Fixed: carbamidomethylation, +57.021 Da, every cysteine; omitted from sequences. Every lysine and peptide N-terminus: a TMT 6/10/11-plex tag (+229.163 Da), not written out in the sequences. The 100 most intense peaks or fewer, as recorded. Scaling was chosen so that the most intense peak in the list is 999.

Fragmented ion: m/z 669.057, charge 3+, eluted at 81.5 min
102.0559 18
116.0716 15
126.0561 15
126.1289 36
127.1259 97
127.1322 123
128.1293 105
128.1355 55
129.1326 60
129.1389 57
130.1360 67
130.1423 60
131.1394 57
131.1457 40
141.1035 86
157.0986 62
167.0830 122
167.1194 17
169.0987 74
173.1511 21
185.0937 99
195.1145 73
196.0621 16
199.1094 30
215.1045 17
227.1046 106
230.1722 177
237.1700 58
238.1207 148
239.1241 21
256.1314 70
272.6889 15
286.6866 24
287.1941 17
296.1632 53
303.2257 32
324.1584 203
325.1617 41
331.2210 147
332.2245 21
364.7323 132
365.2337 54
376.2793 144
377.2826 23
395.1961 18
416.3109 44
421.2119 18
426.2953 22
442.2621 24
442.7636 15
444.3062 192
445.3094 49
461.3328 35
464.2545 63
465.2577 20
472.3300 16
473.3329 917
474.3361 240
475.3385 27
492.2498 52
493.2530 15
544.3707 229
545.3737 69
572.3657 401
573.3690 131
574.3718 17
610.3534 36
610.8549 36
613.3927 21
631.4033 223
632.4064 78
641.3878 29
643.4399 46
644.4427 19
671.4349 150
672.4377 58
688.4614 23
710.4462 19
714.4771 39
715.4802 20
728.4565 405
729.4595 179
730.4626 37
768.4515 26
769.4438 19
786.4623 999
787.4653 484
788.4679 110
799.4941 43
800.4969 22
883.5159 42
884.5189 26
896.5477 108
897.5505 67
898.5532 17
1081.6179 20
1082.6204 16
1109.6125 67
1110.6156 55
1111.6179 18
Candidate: TIQVDPPEPAPSAPK [99%]
Mods: only the fixed ones
Molecular formula: C85[13C]8H151N19[15N]2O27
Bonds covered: 13 of 14
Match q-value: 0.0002
From protein: Nitrate reductase (napA, B8G227)
Species: Desulfitobacterium hafniense
Precursor neutral mass: 2004.149 Da
Residues whose order the peaks leave open: P7-E8
Identified fragments: 786.4623 b5, 473.3329 y2, 787.4653 b5 13C, 728.4565 y5, 572.3657 b3, 474.3361 y2 13C, 544.3707 y3, 631.4033 y4, 324.1584 int(PPE), 444.3062 b2, 729.4595 y5 13C, 230.1722 whole tag, 671.4349 b4, 238.1207 int(APS-H2O), 331.2210 b1, 376.2793 y1, 364.7323 y5²⁺, 573.3690 b3 13C, 127.1322 tag reporter, 167.0830 int(PS-H2O), 788.4679 b5 13C2, 896.5477 y7, 227.1046 int(PE), 128.1293 tag reporter, 185.0937 int(PS), 127.1259 tag reporter, 141.1035 int(PA-CO), 632.4064 y4 13C, 169.0987 int(PA), 195.1145 int(PP), 256.1314 int(APS), 545.3737 y3 13C, 1109.6125 b8, 130.1360 tag reporter, 897.5505 y7 13C, 157.0986 int(PS-CO), 130.1423 tag reporter, 129.1326 tag reporter, 672.4377 b4 13C, 237.1700 y2²⁺, 129.1389 tag reporter, 131.1394 tag reporter, 128.1355 tag reporter, 1110.6156 b8 13C, 365.2337 y5²⁺ 13C, 492.2498 int(PPEPA), 445.3094 b2 13C, 643.4399 a4, 416.3109 a2, 799.4941 y6, 883.5159 b6, 325.1617 int(PPE) 13C, 131.1457 tag reporter, 730.4626 y5 13C2, 126.1289 tag reporter, 610.3534 y10²⁺, 610.8549 y10²⁺ 13C, 303.2257 a1, 199.1094 int(PE-CO), 475.3385 y2 13C2, 768.4515 b5-H2O, 884.5189 b6 13C, 377.2826 y1 13C, 426.2953 b2-H2O, 800.4969 y6 13C, 239.1241 int(APS-H2O) 13C, 613.3927 y4-H2O, 332.2245 b1 13C, 1081.6179 a8, 710.4462 y5-H2O, 644.4427 a4 13C, 769.4438 b5-NH3, 102.0559 imm(E), 421.2119 int(PPEP), 395.1961 int(PEPA), 1111.6179 b8 13C2, 574.3718 b3 13C2, 215.1045 int(VD), 167.1194 int(PP-CO), 898.5532 y7 13C2, 1082.6204 a8 13C, 493.2530 int(PPEPA) 13C, 272.6889 y3²⁺

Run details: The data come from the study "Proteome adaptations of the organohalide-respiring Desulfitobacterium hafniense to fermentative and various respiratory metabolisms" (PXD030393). The analysed material came from Desulfitobacterium hafniense DCB-2. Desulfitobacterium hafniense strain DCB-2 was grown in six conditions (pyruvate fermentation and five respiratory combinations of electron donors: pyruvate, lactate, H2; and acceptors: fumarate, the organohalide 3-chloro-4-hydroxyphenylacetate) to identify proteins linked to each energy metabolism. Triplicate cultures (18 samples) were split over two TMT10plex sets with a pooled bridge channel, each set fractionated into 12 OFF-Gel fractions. enzyme=trypsin. Mass spectrometer: Orbitrap Fusion Lumos. Fragmentation method: HCD.